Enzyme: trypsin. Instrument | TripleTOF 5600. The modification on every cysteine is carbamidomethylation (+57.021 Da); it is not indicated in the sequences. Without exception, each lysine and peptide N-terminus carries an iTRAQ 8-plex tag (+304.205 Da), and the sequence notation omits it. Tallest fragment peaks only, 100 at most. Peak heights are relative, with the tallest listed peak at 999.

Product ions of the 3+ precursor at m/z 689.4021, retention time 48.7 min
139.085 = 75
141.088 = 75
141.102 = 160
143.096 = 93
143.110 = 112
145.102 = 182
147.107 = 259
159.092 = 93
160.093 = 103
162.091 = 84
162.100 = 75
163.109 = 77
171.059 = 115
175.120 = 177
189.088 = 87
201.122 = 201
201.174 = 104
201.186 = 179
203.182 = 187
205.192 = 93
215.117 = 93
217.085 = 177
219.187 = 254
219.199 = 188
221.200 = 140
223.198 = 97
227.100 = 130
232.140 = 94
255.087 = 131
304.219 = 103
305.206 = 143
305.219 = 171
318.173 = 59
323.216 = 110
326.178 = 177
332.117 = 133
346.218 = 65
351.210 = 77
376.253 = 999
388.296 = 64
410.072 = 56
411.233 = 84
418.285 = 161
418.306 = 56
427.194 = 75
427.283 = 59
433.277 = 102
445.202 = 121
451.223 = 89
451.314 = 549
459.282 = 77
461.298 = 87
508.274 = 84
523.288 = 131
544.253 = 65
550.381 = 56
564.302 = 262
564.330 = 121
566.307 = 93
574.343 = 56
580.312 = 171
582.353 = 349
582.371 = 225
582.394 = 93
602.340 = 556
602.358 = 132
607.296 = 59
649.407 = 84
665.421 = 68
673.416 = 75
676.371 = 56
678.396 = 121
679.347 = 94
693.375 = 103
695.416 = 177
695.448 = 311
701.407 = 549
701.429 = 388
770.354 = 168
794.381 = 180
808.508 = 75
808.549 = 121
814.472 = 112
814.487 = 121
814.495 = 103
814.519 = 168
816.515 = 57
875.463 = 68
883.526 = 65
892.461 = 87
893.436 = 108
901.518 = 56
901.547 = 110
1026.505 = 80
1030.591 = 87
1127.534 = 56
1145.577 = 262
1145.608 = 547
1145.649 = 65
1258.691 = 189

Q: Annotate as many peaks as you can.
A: 376.253 is b1 | 602.340 is b3 | 451.314 is y1 | 701.407 is b4 | 1145.608 is b8 | 582.353 is y2 | 695.448 is y3 | 1258.691 is b9 | 814.495 is b5 | 1030.591 is b7 | 673.416 is a4 | 883.526 is b6-H2O | 901.518 is b6 | 574.343 is a3

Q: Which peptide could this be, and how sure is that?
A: APEVLSEDILLMK (99%)

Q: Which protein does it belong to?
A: Nesprin-2 (Syne2, Q6ZWQ0), residues 1349 to 1361.

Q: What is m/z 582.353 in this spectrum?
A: The ion observed at m/z 582.353 is y2. It represents the last 2 residues (MK), charge 1+.

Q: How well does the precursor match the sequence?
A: The theoretical m/z is 689.4058, which gives an error of -5.3 ppm.